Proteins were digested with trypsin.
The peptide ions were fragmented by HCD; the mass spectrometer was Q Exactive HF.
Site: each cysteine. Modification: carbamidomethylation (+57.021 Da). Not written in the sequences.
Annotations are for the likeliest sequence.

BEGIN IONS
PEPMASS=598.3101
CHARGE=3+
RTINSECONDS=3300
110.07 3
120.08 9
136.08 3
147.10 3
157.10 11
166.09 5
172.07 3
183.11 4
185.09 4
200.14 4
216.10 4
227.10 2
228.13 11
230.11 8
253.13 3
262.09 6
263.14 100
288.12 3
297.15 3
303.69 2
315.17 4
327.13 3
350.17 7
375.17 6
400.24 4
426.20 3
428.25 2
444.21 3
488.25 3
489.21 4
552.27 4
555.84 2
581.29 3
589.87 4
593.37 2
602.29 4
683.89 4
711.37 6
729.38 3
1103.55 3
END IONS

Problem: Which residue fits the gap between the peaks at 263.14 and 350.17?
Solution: Between the peaks lies a gap of 87.03, matching serine (S), for which the residue mass is 87.03.

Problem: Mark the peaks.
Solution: y1 +F at 166.09; y2 +P at 263.14; y3 +S at 350.17; b2 +VG at 157.10; b3 +A at 228.13; b4 +S at 315.17; b5 +E at 444.21; b8 +ATL at 729.38; b4-H2O at 297.15; b5-H2O at 426.20; b8-H2O at 711.37; a3 at 200.14; int SP at 185.09; int GAS at 216.10; int NM[+15.9949] at 262.09; int ASE at 288.12; int LNM[+15.9949] at 375.17; int LLNM[+15.9949] at 488.25; Imm-F at 120.08

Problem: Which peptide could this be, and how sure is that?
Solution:
- VGASEATLLNM[+15.9949]LNISPF (high)

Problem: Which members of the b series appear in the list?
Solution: b2, b3, b4, b5 and b8.